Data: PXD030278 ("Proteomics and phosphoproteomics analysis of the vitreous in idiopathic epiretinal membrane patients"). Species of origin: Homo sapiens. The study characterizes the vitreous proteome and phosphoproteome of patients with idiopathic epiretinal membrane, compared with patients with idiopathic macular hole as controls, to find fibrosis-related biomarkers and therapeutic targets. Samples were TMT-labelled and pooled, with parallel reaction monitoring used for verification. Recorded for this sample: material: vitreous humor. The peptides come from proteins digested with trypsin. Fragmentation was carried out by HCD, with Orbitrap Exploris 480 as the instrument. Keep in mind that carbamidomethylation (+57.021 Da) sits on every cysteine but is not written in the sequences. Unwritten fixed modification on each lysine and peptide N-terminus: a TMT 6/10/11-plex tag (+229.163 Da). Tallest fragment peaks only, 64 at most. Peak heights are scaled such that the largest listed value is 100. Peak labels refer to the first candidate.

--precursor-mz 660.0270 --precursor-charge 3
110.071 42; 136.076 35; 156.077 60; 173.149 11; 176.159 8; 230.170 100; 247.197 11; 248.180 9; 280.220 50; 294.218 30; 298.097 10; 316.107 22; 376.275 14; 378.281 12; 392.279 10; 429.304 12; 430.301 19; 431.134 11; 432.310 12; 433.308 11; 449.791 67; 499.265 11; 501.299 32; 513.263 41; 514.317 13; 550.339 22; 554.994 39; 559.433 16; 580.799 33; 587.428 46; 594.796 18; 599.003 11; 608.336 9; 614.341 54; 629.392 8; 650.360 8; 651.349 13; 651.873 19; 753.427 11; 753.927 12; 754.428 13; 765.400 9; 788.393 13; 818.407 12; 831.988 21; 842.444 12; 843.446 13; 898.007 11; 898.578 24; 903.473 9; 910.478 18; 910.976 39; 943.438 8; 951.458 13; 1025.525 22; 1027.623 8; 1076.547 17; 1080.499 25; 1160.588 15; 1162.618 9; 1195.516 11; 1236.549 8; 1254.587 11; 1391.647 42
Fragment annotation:
156.077	y1+ +H
316.107	y2+ +C
431.134	y3+ +D
788.393	y4+ +K
951.458	y5+ +Y
1080.499	y6+ +E
1195.516	y7+ +D
1391.647	y9+ +PV
587.428	b1+ +K
294.218	b1++
392.279	b3++ +PV
898.578	b4+ +D
449.791	b4++
1027.623	b5+ +E
514.317	b5++
831.988	b8++ +YKD
298.097	y2-H2O+
559.433	a1+
765.400	internal-DEYK
110.071	imm(H)
136.076	imm(Y)
230.170	cleaved tag
Likeliest peptide: KPVDEYKDCH, firm, 99%
Calculated mass: 1977.0598 Da
Share of listed intensity explained: 46%
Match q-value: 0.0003
Neutral mass: 1977.059 Da
Cleavage: one end was not made by the enzyme
Residues the ladder does not order: P2-V3